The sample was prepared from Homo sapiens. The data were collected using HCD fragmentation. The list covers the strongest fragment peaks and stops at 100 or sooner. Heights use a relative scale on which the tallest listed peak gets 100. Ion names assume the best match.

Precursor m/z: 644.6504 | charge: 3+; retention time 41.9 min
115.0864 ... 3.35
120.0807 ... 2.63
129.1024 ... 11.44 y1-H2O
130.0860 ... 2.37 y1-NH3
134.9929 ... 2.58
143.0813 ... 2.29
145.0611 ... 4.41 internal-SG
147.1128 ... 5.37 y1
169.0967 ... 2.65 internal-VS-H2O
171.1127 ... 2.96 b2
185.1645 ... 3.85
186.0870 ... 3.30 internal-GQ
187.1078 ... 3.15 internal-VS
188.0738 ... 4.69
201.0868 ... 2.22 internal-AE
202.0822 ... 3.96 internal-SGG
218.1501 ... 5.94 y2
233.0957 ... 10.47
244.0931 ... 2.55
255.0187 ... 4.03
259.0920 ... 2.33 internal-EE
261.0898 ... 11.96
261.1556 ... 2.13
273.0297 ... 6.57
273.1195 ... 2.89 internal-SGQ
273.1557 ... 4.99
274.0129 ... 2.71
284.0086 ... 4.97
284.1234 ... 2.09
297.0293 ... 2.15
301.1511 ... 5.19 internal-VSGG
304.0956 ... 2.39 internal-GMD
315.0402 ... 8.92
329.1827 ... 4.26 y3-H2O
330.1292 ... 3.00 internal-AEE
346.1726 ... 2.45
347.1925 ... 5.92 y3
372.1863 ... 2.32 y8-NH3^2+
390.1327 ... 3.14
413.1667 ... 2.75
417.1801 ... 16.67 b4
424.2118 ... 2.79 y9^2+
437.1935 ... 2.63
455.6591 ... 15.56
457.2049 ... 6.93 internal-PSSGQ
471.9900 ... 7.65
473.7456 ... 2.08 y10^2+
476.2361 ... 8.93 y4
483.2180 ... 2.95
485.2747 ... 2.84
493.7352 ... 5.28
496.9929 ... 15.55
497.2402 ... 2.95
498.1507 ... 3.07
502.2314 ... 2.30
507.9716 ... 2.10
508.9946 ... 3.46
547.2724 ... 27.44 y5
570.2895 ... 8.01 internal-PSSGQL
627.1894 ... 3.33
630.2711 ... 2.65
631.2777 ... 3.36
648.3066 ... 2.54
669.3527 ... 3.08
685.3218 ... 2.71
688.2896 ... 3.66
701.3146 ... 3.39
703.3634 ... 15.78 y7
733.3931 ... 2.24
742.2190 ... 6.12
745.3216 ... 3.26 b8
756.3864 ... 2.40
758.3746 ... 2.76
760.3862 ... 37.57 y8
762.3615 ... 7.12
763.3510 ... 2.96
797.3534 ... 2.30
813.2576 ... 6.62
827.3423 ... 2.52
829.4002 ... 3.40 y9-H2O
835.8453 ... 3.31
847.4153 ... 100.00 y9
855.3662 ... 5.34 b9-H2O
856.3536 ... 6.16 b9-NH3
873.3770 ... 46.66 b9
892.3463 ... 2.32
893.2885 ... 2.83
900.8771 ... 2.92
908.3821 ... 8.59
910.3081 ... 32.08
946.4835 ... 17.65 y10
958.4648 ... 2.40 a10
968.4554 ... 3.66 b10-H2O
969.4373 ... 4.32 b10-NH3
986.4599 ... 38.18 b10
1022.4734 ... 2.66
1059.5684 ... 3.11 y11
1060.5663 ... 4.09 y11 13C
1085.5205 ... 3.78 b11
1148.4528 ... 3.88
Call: IGMDPSSGQLVSGGVAEEAK
How sure: very high
Could also be: none
Elemental formula: C80H134N22O31S; Mass error: -0.6 ppm; Share of listed intensity explained: 62%; Protein match: 2-iminobutanoate/2-iminopropanoate deaminase (RIDA, P52758); Residues: 37-56; Stretches of unproven order: I1-G2, M3-D4, P5-G8, G14-V15